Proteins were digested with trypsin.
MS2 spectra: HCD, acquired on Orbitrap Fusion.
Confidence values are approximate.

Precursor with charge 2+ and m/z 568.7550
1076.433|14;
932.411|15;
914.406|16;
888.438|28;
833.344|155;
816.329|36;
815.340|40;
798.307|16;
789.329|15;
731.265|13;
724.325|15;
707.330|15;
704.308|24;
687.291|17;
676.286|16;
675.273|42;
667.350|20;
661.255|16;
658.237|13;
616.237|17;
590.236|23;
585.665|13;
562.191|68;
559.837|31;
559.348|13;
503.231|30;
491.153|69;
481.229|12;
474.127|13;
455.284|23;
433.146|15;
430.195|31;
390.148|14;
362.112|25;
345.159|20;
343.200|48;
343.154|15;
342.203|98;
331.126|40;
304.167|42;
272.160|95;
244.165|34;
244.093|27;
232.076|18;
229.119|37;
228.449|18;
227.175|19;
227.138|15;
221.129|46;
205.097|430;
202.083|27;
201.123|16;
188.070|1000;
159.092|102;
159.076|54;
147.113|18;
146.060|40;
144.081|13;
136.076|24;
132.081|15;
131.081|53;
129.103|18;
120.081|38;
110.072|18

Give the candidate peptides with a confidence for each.
SALAC[Carbamidomethyl]SNEVW (0.99)

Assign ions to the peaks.
131.081: a2
159.076: b2
159.092: immonium W
205.097: y1
244.165: a3
272.160: b3
304.167: y2
331.126: int SNE
343.200: b4
345.159: int LAC[Carbamidomethyl]
362.112: int C[Carbamidomethyl]SN
430.195: int SNEV
491.153: int C[Carbamidomethyl]SNE
503.231: b5
704.308: b7
815.340: b8-H2O
816.329: b8-NH3
833.344: b8
914.406: b9-H2O
932.411: b9

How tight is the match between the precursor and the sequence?
Theoretical m/z = 568.7557, thus error = -1.2 ppm.

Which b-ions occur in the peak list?
b2, b3, b4, b5, b7, b8 and b9.

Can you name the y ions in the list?
y1 and y2.

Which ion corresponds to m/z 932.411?
That's b9 at m/z 932.411, in other words the first 9 residues (SALACSNEV), charge 1+.